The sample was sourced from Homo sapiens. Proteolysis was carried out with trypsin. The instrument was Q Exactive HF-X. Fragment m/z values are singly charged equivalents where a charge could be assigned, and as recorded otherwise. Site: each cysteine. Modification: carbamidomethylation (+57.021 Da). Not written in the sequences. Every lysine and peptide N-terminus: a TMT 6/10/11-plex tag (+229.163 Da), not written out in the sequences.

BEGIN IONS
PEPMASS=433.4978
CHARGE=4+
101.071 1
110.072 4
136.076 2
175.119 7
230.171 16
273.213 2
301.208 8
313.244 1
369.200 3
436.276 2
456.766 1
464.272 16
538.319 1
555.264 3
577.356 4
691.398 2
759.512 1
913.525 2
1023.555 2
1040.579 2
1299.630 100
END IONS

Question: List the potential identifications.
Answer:
1. AYLNQKGEGHR - 99%

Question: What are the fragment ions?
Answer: 175.119: y1, 369.200: y3, 555.264: y5, 456.766: y6++, 1040.579: y7, 301.208: b1, 464.272: b2, 577.356: b3, 691.398: b4, 1023.555: y7-NH3, 273.213: a1, 436.276: a2, 101.071: immonium Q, 110.072: immonium H, 136.076: immonium Y, 230.171: intact tag

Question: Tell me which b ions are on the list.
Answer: b1, b2, b3 and b4.

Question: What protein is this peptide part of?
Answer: Glycine dehydrogenase (decarboxylating), mitochondrial (GLDC, P23378), residues 631 to 641.